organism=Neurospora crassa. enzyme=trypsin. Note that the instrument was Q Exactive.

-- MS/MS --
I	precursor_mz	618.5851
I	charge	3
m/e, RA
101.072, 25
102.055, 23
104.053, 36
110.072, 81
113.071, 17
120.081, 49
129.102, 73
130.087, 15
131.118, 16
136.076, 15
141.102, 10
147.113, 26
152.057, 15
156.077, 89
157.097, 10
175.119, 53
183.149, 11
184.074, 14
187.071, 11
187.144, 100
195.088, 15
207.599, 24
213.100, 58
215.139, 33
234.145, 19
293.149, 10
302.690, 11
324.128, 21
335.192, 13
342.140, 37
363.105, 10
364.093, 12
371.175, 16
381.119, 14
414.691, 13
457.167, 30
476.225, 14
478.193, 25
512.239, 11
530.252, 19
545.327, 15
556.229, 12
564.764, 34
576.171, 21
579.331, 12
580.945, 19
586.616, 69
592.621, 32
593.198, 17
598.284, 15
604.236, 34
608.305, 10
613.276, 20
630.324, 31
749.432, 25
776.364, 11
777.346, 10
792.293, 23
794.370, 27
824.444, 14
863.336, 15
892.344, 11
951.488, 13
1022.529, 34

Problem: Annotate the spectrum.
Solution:
  156.077 y1
  213.100 y2
  342.140 y3
  457.167 y4
  604.236 y5
  792.293 y7
  863.336 y8
  381.119 b3
  593.198 b5
  892.344 b8
  195.088 y2-H2O
  324.128 y3-H2O
  363.105 b3-H2O
  364.093 b3-NH3
  576.171 b5-NH3
  608.305 b6-H3PO4
  794.370 b8-H3PO4
  101.072 a1
  512.239 internal PDLEG
  102.055 immonium E
  104.053 immonium M
  110.072 immonium H
  120.081 immonium F

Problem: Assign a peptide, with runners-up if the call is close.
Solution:
  QAT(ph)PDLEGVAGMFDEGH (firm)